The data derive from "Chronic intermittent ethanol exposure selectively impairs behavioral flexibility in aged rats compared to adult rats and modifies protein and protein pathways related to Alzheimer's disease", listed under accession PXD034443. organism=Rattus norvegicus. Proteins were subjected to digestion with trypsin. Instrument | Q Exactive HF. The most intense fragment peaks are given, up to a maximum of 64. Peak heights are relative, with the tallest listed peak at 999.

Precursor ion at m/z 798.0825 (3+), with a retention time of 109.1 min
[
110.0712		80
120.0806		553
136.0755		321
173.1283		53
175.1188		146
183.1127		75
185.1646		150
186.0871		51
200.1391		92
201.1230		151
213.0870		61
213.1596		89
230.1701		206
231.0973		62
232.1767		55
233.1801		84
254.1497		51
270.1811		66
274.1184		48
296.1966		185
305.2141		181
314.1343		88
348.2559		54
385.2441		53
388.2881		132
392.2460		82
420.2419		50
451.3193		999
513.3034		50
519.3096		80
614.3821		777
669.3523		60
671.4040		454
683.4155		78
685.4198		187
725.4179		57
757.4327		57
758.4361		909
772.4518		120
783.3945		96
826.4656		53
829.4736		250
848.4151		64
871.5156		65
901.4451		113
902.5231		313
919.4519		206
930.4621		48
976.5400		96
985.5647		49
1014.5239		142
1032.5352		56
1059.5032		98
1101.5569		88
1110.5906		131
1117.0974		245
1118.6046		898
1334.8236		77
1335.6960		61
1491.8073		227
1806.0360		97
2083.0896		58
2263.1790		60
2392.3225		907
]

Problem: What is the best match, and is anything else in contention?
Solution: IVGLDQVTGMTETAFGSAYK[TMTpro]
Estimated confidence: secure, 99%

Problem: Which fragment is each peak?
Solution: imm F 120.0806, imm Y 136.0755, a2 185.1646, b2 213.1596, b3 270.1811, tag ion 305.2141, y1 451.3193, y2 614.3821, y3 685.4198, b7 725.4179, y4 772.4518, b8 826.4656, y5 829.4736, y6 976.5400, b10 1014.5239

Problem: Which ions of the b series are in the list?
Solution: b2, b3, b7, b8 and b10.

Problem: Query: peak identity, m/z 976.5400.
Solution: Ion: y6. m/z: 976.5400. Corresponds to the last 6 residues (FGSAYK), charge 1+.

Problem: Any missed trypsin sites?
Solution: No.